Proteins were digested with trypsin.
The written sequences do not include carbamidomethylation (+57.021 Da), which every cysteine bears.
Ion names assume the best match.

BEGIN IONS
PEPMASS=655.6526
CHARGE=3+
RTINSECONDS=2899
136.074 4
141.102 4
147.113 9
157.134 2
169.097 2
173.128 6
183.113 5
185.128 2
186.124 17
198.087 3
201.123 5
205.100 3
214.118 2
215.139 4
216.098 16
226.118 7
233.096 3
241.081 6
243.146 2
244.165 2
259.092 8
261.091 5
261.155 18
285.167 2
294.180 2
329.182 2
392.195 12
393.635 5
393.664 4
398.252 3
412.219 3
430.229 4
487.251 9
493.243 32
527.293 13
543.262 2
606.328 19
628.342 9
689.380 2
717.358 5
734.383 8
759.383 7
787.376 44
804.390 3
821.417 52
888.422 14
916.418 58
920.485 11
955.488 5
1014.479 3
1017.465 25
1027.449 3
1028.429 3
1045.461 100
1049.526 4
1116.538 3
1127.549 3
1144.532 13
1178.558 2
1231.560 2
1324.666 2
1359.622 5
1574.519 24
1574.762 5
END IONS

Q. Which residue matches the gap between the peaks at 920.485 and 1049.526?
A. That is a gap of 129.041, so it matches glutamate (E) (residue mass 129.043).

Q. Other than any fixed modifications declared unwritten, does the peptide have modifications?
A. No, there is none to report.

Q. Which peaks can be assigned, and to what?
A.
ion	m/z
y1 +K	147.113
y2 +N	261.155
y3 +M	392.195
y4 +T	493.243
y5 +I	606.328
y6 +Q	734.383
y7 +S	821.417
y8 +V	920.485
y9 +E	1049.526
b2 +RQ	285.167
b3 +L	398.252
b4 +E	527.293
b6 +EM	787.376
b7 +E	916.418
b8 +E	1045.461
b9 +V	1144.532
b10 +S	1231.560
b11 +Q	1359.622
y2-H2O	243.146
y6-NH3	717.358
y7-NH3	804.390
b8-H2O	1027.449
b8-NH3	1028.429
a6	759.383
a7	888.422
a8	1017.465
a9	1116.538
int SQ-H2O	198.087
int TM-CO	205.100
int IT	215.139
int SQ	216.098
int TM	233.096
int EE-H2O	241.081
int EE	259.092
int EM	261.091
int SQI	329.182
int SQIT	430.229

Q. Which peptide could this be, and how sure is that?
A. RQLEEMEEVSQITMNK
Assignment confidence: 99%